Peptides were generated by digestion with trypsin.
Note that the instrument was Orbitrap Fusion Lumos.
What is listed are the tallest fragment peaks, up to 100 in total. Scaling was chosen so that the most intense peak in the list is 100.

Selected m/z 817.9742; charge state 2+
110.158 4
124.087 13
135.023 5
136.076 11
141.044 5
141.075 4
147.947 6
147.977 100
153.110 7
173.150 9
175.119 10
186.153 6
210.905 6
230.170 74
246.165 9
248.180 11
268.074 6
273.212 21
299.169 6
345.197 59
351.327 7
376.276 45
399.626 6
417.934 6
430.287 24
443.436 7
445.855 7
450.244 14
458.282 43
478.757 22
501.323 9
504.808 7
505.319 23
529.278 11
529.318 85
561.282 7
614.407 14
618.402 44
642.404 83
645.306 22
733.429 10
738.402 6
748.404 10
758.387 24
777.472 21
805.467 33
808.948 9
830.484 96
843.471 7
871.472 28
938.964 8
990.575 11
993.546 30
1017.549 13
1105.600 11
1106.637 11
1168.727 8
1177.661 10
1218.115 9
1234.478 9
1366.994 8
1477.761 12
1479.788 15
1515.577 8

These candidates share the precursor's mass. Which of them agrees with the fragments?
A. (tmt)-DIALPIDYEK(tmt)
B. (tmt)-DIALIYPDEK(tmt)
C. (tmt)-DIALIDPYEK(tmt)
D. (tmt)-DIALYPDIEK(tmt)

D = (tmt)-DIALYPDIEK(tmt).

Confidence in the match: firm
Explained peaks: y1 at 376.276 | y2 at 505.319 | y3 at 618.402 | y4 at 733.429 | y5 at 830.484 | y6 at 993.546 | y7 at 1106.637 | y8 at 1177.661 | b1 at 345.197 | b2 at 458.282 | b3 at 529.318 | b4 at 642.404 | b5 at 805.467 | b7 at 1017.549 | a2 at 430.287 | a3 at 501.323 | a4 at 614.407 | a5 at 777.472 | imm(Y) at 136.076 | intact tag at 230.170